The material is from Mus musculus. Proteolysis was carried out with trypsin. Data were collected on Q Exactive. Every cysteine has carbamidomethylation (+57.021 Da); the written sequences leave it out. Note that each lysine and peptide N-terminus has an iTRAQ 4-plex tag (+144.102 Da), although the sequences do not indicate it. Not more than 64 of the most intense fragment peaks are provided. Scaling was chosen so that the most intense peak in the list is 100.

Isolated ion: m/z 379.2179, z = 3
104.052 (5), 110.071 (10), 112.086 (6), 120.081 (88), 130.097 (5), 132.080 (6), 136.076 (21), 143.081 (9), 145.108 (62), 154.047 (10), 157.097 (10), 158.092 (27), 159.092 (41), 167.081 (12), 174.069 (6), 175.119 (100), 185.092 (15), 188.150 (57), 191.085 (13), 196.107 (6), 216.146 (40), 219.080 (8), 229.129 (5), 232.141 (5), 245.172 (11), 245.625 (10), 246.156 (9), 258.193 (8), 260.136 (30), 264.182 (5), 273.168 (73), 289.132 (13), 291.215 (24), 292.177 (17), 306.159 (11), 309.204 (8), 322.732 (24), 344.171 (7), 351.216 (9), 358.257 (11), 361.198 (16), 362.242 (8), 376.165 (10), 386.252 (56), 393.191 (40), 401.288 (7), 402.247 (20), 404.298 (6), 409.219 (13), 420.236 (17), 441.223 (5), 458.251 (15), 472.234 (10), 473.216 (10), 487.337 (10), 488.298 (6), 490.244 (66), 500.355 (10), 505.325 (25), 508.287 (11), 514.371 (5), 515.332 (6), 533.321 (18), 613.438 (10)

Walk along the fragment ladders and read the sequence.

The precursor appears at m/z 379.2179 with charge 3+; its neutral mass is 1134.632 Da.

y series, read from the C-terminus, beginning at water plus a proton (19.018):
y1 175.119: +156.101 = R
y2 306.159: +131.040 = M
y3 393.191: +87.032 = S
y4 490.244: +97.053 = P
From the final y ion to the full peptide (MH+): 645.40 = residues left unassigned

Stepping through the b ions from the N-terminus, beginning from a proton (1.007):
b1 273.168: +272.161 = Q with the terminal +144.10
b2 386.252: +113.084 = L/I
b3 533.321: +147.069 = F

The complement of y 490.244 lies 113.08 from b 533.321: L/I

With a calculated mass of 1134.634 Da, QLFLPSMR is the matched peptide. Caveat: nothing in these steps tells L from I.

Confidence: almost certain, 99%
Fragment ions: 175.119 = y1; 120.081 = immonium F; 273.168 = b1; 490.244 = y4; 145.108 = whole tag; 386.252 = b2; 393.191 = y3; 158.092 = y1-NH3; 505.325 = a3; 533.321 = b3; 185.092 = int. PS; 289.132 = y2-NH3; 191.085 = int. SM-CO; 167.081 = int. PS-H2O; 306.159 = y2; 358.257 = a2; 245.172 = a1; 157.097 = int. PS-CO; 473.216 = y4-NH3; 245.625 = y4²⁺; 376.165 = y3-NH3; 472.234 = y4-H2O; 219.080 = int. SM; 112.086 = immonium R-NH3; 104.052 = immonium M